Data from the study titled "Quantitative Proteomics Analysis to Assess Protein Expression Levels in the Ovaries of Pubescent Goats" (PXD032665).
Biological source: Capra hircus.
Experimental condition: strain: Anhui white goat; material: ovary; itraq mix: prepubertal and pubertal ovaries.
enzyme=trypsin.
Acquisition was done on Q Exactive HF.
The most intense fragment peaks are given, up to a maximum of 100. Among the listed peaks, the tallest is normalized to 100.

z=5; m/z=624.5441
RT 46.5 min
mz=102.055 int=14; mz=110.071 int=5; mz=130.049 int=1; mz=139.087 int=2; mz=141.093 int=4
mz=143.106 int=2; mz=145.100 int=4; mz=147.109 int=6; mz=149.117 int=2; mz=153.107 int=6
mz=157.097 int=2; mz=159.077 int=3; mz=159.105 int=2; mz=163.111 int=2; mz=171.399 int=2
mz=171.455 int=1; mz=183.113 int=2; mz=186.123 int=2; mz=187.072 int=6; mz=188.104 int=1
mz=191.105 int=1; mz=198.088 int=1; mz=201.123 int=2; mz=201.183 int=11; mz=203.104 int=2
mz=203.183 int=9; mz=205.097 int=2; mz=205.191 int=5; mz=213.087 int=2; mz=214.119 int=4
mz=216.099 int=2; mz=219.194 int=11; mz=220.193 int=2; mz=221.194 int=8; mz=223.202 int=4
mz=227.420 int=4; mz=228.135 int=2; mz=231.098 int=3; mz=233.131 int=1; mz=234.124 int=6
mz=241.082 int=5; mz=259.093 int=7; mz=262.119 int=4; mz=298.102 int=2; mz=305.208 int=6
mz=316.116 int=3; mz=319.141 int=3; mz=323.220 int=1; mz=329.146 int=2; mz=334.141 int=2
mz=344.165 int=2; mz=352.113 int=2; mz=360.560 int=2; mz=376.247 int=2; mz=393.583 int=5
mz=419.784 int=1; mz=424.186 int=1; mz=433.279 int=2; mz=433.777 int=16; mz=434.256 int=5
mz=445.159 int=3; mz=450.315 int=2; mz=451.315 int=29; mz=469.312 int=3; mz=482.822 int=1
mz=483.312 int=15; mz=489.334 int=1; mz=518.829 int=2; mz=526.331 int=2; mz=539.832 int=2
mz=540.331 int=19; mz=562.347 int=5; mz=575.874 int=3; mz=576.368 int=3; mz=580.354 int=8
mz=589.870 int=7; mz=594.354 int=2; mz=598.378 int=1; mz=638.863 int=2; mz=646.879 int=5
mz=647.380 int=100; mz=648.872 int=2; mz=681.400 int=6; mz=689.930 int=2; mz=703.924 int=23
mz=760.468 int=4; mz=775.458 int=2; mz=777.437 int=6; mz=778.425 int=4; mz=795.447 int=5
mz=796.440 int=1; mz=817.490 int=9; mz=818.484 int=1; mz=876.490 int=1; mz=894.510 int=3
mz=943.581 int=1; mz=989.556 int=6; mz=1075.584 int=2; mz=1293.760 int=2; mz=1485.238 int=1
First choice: [+304.2054]-EK[+304.2054]VNVDIINFGEEEVNTEK[+304.2054]
Assignment confidence: 99%
Other candidates: none
Elemental formula: C116[13C]21H224N33[15N]3O45
Theoretical neutral mass: 3117.6962 Da
Precursor mass error: -3.9 ppm
Matched intensity: 64%
Order not fixed by the main ion series: F10-E14
Interpreted peaks: 102.06 imm(E) | 159.08 internal GE-CO | 186.12 internal VN-CO | 187.07 internal GE | 205.10 internal FG | 214.12 internal VN | 234.12 internal NF-CO | 241.08 internal EE-H2O | 259.09 internal EE | 262.12 internal NF | 305.21 intact tag | 329.15 internal NVD | 433.78 b2^2 | 434.26 b1 | 451.32 y1 | 483.31 b3^2 | 540.33 b4^2 | 562.35 y2-H2O | 580.35 y2 | 589.87 b5^2 | 638.86 b6-NH3^2 | 647.38 b6^2 | 681.40 y3 | 703.92 b7^2 | 760.47 b8^2 | 777.44 y4-H2O | 778.43 y4-NH3 | 795.45 y4 | 817.49 b9^2 | 876.49 y5-H2O | 894.51 y5 | 1293.76 b6